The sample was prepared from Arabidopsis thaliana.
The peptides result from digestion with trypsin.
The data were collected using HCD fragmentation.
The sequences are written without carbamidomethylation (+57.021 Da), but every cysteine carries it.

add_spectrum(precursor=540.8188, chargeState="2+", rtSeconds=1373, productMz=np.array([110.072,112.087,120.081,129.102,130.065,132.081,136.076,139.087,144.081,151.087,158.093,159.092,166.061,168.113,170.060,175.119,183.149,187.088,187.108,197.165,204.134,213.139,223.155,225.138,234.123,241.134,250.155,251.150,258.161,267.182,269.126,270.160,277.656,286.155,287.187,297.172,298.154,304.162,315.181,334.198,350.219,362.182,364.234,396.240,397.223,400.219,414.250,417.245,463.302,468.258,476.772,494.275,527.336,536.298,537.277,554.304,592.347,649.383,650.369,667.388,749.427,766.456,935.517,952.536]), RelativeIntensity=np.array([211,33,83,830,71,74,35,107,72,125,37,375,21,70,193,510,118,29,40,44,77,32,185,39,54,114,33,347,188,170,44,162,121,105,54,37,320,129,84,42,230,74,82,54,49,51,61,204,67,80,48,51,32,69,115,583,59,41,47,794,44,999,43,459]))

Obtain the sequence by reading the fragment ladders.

The precursor at m/z 540.8188 with charge 2+ has a neutral mass of 1079.623 Da.

y ladder as read from the C-terminus, with water plus a proton (19.018) as the base:
y1 175.119: +156.101 = R
y2 304.162: +129.043 = E
y3 417.245: +113.083 = L/I
y4 554.304: +137.059 = H
y5 667.388: +113.084 = L/I
y6 766.456: +99.068 = V
y7 952.536: +186.080 = W
MH+ exceeds the last y ion by 128.09, corresponding to K

b ladder, read from the N-terminal end, beginning with a proton (1.007):
b2 315.181: +314.174 = a gap, perhaps K + W
b3 414.250: +99.069 = V
b4 527.336: +113.086 = L/I

The spectrum matches KWVIHIER, whose calculated mass is 1079.624 Da. The mass differences alone cannot distinguish L from I.

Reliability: 0.99
Fragment annotation: 110.07: imm(H), 112.09: imm(R-NH3), 158.09: y1-NH3, 159.09: imm(W), 175.12: y1, 223.16: IH-CO internal, 251.15: IH internal, 258.16: WV-CO internal, 277.66: y4++, 286.16: WV internal, 287.19: a2, 297.17: b2-H2O, 298.15: b2-NH3, 304.16: y2, 315.18: b2, 334.20: y5++, 350.22: VIH internal, 364.23: IHI internal, 396.24: b3-H2O, 397.22: b3-NH3, 400.22: y3-NH3, 414.25: b3, 417.25: y3, 463.30: VIHI internal, 468.26: y7-NH3++, 476.77: y7++, 527.34: b4, 536.30: y4-H2O, 537.28: y4-NH3, 554.30: y4, 649.38: y5-H2O, 667.39: y5, 749.43: y6-NH3, 766.46: y6, 935.52: y7-NH3, 952.54: y7